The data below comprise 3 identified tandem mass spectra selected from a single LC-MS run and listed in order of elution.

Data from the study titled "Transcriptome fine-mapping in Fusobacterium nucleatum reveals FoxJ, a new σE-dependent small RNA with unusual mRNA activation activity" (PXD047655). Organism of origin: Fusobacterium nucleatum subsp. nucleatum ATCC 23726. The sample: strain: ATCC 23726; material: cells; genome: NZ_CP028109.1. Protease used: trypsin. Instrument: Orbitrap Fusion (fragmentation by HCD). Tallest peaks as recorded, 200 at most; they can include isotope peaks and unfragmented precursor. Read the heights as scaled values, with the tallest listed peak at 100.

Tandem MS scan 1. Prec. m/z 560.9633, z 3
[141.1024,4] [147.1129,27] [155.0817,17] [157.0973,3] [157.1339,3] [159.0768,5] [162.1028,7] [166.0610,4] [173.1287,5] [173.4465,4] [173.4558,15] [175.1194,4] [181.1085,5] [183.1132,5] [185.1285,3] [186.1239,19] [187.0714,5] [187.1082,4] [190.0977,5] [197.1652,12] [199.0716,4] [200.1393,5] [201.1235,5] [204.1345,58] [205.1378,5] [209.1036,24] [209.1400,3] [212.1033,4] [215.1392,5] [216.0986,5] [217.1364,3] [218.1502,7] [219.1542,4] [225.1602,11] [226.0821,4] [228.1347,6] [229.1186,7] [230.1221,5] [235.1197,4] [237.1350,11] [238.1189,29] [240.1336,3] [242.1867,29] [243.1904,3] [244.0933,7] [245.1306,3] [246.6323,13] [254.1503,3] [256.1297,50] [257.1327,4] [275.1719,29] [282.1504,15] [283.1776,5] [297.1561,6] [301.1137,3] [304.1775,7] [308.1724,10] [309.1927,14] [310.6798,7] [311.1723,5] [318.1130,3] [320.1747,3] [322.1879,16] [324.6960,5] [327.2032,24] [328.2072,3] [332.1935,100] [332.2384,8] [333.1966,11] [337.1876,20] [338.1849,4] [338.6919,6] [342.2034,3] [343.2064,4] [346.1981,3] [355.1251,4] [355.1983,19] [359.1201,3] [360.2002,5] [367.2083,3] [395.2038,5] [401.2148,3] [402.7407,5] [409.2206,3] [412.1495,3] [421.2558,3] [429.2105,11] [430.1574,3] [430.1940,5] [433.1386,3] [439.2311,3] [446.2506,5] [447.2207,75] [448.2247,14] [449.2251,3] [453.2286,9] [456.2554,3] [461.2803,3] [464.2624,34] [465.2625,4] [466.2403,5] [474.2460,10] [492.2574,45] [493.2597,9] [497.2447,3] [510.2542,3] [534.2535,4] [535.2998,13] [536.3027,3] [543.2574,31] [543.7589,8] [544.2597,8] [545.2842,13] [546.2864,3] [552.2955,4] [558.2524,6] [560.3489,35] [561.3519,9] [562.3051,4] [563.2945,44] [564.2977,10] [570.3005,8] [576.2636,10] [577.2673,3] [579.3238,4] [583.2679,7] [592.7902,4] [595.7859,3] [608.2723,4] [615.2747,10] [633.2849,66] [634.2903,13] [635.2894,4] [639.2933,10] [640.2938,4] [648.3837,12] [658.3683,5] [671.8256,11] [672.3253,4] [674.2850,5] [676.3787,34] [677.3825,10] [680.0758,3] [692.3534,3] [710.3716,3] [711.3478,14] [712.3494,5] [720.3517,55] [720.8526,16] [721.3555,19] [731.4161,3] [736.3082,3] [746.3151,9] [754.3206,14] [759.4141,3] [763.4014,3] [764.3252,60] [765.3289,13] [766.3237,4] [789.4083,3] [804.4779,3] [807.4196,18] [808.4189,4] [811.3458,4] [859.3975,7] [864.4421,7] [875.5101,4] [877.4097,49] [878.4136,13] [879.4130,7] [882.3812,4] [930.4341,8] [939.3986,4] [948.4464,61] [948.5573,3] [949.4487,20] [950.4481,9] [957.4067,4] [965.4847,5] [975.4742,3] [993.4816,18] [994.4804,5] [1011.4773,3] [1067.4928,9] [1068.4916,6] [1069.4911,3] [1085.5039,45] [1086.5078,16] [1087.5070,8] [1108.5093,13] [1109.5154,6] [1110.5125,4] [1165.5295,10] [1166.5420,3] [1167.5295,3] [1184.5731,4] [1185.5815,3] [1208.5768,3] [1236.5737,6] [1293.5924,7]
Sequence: LKPGTVHALMGEN(deam)GAGK - very high, 99%
Mods: deamidation on N13
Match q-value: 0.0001
Observed mass: 1679.868 Da
Marked peaks:
147.1129 y1
155.0817 internal PG
157.1339 internal AL-CO
159.0768 internal GT
173.1287 internal TV-CO
181.1085 internal HA-CO
183.1132 internal TV-H2O
185.1285 internal AL
186.1239 y2-H2O
187.0714 internal GE
187.1082 y2-NH3
201.1235 internal TV
204.1345 y2
205.1378 y2 isotope
209.1036 internal HA
209.1400 internal VH-CO
217.1364 internal LM-CO
225.1602 b2-NH3
237.1350 internal VH
238.1189 internal PGT-H2O
242.1867 b2
243.1904 b2 isotope
244.0933 internal N(deam)GA
245.1306 internal LM
256.1297 internal PGT
257.1327 internal PGT isotope
275.1719 y3
283.1776 internal KPG
301.1137 internal N(deam)GAG
308.1724 internal VHA
318.1130 internal MGE
320.1747 internal TVH-H2O
322.1879 internal HAL
332.1935 y4
333.1966 y4 isotope
338.1849 internal TVH
355.1983 internal PGTV
359.1201 internal GEN(deam)G
395.2038 internal GTVH
402.7407 b8^2
409.2206 internal TVHA
421.2558 internal VHAL
430.1940 y5-NH3
433.1386 internal MGEN(deam)
447.2207 y5
448.2247 y5 isotope
449.2251 y5 2nd isotope
453.2286 internal HALM
492.2574 internal PGTVH
493.2597 internal PGTVH isotope
534.2535 y11-H2O^2
543.2574 y11^2
543.7589 y11^2 isotope
544.2597 y11^2 2nd isotope
558.2524 y6-H2O
563.2945 internal PGTVHA
564.2977 internal PGTVHA isotope
576.2636 y6
577.2673 y6 isotope
592.7902 y12^2
615.2747 y7-H2O
633.2849 y7
634.2903 y7 isotope
635.2894 y7 2nd isotope
671.8256 y14^2
672.3253 y14^2 isotope
711.3478 y15-H2O^2
720.3517 y15^2
720.8526 y15^2 isotope
721.3555 y15^2 2nd isotope
746.3151 y8-H2O
764.3252 y8
765.3289 y8 isotope
804.4779 b8
859.3975 y9-H2O
877.4097 y9
878.4136 y9 isotope
879.4130 y9 2nd isotope
930.4341 y10-H2O
948.4464 y10
949.4487 y10 isotope
950.4481 y10 2nd isotope
1067.4928 y11-H2O
1068.4916 y11-H2O isotope
1069.4911 y11-H2O 2nd isotope
1085.5039 y11
1086.5078 y11 isotope
1087.5070 y11 2nd isotope
1184.5731 y12
1185.5815 y12 isotope

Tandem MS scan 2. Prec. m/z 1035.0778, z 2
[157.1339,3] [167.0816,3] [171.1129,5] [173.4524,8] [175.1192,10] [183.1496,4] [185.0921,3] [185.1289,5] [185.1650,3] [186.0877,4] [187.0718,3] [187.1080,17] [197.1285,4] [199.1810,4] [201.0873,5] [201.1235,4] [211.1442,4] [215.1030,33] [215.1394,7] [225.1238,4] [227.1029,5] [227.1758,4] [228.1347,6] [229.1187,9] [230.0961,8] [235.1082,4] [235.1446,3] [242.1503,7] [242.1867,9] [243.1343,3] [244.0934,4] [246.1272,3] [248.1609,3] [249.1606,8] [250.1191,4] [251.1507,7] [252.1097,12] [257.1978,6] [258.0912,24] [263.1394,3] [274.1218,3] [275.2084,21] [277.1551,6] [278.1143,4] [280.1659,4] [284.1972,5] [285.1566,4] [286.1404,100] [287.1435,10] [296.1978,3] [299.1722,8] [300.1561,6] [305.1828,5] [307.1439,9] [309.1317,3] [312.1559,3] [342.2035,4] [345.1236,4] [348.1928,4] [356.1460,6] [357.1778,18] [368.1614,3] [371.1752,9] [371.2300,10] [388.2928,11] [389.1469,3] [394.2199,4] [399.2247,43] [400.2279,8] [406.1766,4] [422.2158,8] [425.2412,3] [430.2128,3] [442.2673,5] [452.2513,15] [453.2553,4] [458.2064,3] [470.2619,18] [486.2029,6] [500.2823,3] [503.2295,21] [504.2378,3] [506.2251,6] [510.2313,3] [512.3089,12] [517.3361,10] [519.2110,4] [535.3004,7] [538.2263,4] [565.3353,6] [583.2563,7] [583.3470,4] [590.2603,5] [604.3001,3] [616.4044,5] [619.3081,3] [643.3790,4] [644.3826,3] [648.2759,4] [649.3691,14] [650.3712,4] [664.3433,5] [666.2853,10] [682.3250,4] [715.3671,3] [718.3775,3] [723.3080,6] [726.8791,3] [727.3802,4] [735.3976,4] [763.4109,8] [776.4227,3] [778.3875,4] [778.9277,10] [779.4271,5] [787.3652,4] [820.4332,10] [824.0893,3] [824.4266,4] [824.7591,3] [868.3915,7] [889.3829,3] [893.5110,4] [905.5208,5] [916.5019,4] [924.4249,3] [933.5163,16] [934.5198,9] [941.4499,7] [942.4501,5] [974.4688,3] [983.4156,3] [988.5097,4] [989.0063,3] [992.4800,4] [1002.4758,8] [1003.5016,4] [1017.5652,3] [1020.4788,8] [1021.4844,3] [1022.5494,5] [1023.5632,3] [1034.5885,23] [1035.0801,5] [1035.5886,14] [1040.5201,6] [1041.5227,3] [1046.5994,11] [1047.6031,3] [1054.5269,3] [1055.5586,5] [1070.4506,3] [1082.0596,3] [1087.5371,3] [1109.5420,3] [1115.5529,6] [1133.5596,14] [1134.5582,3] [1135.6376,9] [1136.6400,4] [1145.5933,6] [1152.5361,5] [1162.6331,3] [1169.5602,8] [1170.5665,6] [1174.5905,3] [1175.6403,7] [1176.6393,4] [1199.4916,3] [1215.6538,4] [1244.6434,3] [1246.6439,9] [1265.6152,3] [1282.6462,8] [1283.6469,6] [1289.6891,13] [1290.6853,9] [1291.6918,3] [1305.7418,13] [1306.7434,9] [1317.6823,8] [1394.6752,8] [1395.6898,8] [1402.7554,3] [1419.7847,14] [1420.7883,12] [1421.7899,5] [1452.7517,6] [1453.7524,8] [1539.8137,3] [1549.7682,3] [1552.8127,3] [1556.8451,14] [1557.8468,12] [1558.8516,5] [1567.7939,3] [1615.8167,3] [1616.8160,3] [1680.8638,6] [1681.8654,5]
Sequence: DVALIHNGIIENYVEIKK via the M+1 peak - very high, 99%
Mods: none
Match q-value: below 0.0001
Observed mass: 2068.141 Da (M+1 peak)
Marked peaks:
157.1339 internal AL-CO
171.1129 internal VA
185.1289 internal AL
187.1080 a2
199.1810 internal LI-CO
201.1235 internal VE-CO
215.1030 b2
215.1394 internal IE-CO
225.1238 internal IE-H2O
227.1758 internal LI
229.1187 internal VE
235.1446 internal YV-CO
242.1867 internal IK
243.1343 internal IE
244.0934 internal EN
250.1191 internal NY-CO
251.1507 internal IH
252.1097 internal HN
257.1978 y2-H2O
263.1394 internal YV
275.2084 y2
278.1143 internal NY
284.1972 internal VAL
285.1566 internal NGI
286.1404 b3
287.1435 b3 isotope
309.1317 internal HNG
342.2035 internal VEI
357.1778 internal IEN
371.2300 a4
388.2928 y3
399.2247 b4
400.2279 b4 isotope
422.2158 internal IHNG
470.2619 internal IIEN
506.2251 internal ENYV
512.3089 b5
517.3361 y4
616.4044 y5
649.3691 b6
650.3712 b6 isotope
726.8791 b13^2
727.3802 b13^2 isotope
763.4109 b7
778.9277 y13^2
779.4271 y13^2 isotope
820.4332 b8
893.5110 y7
905.5208 a9
933.5163 b9
934.5198 b9 isotope
1022.5494 y8
1046.5994 b10
1047.6031 b10 isotope
1135.6376 y9
1136.6400 y9 isotope
1175.6403 b11
1176.6393 b11 isotope
1289.6891 b12
1290.6853 b12 isotope
1291.6918 b12 2nd isotope
1305.7418 y11
1306.7434 y11 isotope
1402.7554 y12-NH3
1419.7847 y12
1420.7883 y12 isotope
1421.7899 y12 2nd isotope
1452.7517 b13
1453.7524 b13 isotope
1539.8137 y13-NH3
1556.8451 y13
1557.8468 y13 isotope
1558.8516 y13 2nd isotope
1680.8638 b15
1681.8654 b15 isotope

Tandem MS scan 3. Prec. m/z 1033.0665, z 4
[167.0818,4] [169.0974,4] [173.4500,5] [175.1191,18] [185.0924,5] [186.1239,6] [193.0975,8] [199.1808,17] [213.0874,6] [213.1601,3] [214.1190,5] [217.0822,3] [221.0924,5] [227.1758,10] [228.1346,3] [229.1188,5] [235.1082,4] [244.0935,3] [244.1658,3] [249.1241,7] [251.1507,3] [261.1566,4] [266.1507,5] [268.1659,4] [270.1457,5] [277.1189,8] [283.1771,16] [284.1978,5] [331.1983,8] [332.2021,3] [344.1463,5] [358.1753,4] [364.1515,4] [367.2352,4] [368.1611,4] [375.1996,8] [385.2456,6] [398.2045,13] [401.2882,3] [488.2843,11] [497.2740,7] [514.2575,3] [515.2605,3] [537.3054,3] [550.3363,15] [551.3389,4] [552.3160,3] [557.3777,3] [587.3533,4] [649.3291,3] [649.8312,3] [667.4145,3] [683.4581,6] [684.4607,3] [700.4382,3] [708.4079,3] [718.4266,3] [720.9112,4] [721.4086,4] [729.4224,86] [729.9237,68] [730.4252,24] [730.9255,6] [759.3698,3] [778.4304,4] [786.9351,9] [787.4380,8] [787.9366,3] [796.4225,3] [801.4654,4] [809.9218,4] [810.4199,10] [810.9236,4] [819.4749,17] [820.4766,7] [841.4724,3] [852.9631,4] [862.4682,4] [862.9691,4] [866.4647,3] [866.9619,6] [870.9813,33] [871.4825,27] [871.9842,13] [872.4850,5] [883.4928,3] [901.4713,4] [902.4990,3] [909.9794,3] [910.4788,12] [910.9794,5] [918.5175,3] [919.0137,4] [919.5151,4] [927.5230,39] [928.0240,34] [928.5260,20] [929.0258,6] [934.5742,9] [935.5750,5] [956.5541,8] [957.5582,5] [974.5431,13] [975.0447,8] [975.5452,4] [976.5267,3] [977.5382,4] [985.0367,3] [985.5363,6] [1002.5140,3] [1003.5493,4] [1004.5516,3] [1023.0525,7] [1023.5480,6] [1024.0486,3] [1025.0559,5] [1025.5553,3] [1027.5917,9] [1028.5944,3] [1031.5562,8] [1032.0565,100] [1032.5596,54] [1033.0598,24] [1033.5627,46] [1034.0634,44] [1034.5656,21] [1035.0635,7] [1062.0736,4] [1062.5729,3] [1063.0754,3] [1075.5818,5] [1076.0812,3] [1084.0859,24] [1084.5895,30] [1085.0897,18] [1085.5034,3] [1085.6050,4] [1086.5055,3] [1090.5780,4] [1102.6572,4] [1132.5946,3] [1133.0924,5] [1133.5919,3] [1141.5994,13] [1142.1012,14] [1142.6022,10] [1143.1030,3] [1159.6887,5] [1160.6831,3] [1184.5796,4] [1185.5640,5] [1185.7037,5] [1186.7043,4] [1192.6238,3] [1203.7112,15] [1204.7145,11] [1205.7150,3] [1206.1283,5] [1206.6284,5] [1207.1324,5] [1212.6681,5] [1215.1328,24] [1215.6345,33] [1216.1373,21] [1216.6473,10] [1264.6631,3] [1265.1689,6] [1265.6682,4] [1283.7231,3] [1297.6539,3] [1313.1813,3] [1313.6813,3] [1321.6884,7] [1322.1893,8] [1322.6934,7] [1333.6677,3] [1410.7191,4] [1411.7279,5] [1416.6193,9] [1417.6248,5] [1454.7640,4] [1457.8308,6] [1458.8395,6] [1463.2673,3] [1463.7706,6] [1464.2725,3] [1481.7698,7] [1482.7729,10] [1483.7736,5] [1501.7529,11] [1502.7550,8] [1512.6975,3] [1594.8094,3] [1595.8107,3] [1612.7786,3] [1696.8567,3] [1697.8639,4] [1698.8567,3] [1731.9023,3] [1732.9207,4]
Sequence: LIGTPGKPVAPATPSVNVFDTPDIPAN(deam)GQSFAQRPIIGKR via the M+1 peak - high, 90%
Mods: deamidation on N27
Observed mass: 4128.237 Da (M+1 peak)
Marked peaks:
167.0818 internal PS-H2O
169.0974 internal AP
175.1191 y1
185.0924 internal PS
186.1239 internal GK
199.1808 a2
213.0874 internal PD
214.1190 internal VN
217.0822 internal DT
227.1758 b2
229.1188 internal DI
235.1082 internal SF
244.0935 internal AN(deam)G
268.1659 internal PVA
270.1457 internal PAT
283.1771 internal PGK
284.1978 b3
364.1515 internal FDT
367.2352 b4-H2O
385.2456 b4
398.2045 internal PSVN
497.2740 internal PSVNV
537.3054 internal PVAPAT
550.3363 internal PGKPVA
551.3389 internal PGKPVA isotope
667.4145 b7
683.4581 y6
684.4607 y6 isotope
720.9112 y13-NH3^2
721.4086 y13-NH3^2 isotope
729.4224 y13^2
729.9237 y13^2 isotope
730.4252 y13^2 2nd isotope
730.9255 y13^2 3rd isotope
786.9351 y14^2
787.4380 y14^2 isotope
787.9366 y14^2 2nd isotope
810.4199 y22^3
862.4682 y16-NH3^2
862.9691 y16-NH3^2 isotope
870.9813 y16^2
871.4825 y16^2 isotope
871.9842 y16^2 2nd isotope
872.4850 y16^2 3rd isotope
918.5175 y17-H2O^2
919.0137 y17-H2O^2 isotope
919.5151 y17-H2O^2 2nd isotope
927.5230 y17^2
928.0240 y17^2 isotope
928.5260 y17^2 2nd isotope
929.0258 y17^2 3rd isotope
934.5742 b10
935.5750 b10 isotope
976.5267 y18-NH3^2
985.0367 y18^2
985.5363 y18^2 isotope
1023.0525 b21-H2O^2
1023.5480 b21-H2O^2 isotope
1024.0486 b21-H2O^2 2nd isotope
1025.0559 y19-NH3^2
1025.5553 y19-NH3^2 isotope
1075.5818 y20-NH3^2
1076.0812 y20-NH3^2 isotope
1084.0859 y20^2
1084.5895 y20^2 isotope
1085.0897 y20^2 2nd isotope
1102.6572 b12
1132.5946 y21-H2O^2
1133.0924 y21-H2O^2 isotope
1133.5919 y21-H2O^2 2nd isotope
1141.5994 y21^2
1142.1012 y21^2 isotope
1142.6022 y21^2 2nd isotope
1143.1030 y21^2 3rd isotope
1203.7112 b13
1204.7145 b13 isotope
1205.7150 b13 2nd isotope
1206.1283 y22-H2O^2
1206.6284 y22-H2O^2 isotope
1207.1324 y22-H2O^2 2nd isotope
1215.1328 y22^2
1215.6345 y22^2 isotope
1216.1373 y22^2 2nd isotope
1216.6473 y22^2 3rd isotope
1264.6631 y23^2
1265.1689 y23^2 isotope
1265.6682 y23^2 2nd isotope
1313.1813 y24-NH3^2
1313.6813 y24-NH3^2 isotope
1321.6884 y24^2
1322.1893 y24^2 isotope
1322.6934 y24^2 2nd isotope
1454.7640 y27-NH3^2
1457.8308 y13
1458.8395 y13 isotope
1463.2673 y27^2
1463.7706 y27^2 isotope
1464.2725 y27^2 2nd isotope